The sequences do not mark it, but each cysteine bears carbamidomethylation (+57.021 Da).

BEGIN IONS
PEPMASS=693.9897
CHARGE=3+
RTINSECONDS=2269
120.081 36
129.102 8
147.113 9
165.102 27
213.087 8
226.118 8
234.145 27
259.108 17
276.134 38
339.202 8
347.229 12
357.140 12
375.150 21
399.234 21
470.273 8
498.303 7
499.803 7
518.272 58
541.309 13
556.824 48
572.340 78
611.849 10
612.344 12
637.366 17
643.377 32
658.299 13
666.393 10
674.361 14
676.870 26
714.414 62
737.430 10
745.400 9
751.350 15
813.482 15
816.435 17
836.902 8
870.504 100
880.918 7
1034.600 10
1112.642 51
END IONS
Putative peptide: TNHHGHTGYINTVSVSPDGS (uncertain, 60%)
Precursor neutral mass: 2078.947 Da
Fragment annotation: 357.14 -> y4-H2O | 375.15 -> y4 | 658.30 -> b12-H2O²⁺ | 751.35 -> b14-H2O²⁺

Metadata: Species of origin: Phaffia rhodozyma. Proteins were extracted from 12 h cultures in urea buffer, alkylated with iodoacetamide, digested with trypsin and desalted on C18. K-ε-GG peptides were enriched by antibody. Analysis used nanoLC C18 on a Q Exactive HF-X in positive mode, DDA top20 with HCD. Experimental condition: strain: CBS 6938; genotype: wild type; material: cells; time: 12 h culture; extract: K-ε-GG ubiquitin remnant peptide enrichment. The peptides come from proteins digested with trypsin. How were the spectra acquired? On Q Exactive HF-X, using HCD.